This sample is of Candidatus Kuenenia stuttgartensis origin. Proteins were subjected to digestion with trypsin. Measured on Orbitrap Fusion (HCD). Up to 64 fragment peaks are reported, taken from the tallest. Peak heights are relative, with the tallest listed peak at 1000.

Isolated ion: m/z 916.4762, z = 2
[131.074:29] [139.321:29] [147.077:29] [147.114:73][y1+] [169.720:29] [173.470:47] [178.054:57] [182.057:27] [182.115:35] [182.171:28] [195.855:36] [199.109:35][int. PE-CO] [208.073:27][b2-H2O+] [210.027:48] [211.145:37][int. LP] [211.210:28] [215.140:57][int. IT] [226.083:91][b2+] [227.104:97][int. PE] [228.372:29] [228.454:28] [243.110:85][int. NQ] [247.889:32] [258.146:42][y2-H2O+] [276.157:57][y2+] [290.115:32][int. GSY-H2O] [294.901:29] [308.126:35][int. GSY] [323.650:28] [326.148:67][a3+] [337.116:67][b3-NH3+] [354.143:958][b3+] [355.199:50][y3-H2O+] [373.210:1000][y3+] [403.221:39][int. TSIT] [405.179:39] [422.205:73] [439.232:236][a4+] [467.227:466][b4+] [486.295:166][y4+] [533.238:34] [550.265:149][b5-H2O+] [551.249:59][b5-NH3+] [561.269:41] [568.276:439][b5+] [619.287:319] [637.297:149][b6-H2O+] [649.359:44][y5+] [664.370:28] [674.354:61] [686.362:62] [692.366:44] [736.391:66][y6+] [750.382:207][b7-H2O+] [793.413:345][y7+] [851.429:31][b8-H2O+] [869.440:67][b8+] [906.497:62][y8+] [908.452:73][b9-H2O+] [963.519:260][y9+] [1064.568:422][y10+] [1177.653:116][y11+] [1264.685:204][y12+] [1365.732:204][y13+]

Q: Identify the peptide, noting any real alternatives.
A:
#1 (-17.03)-QNQITSITGIGSYLPEK (99%)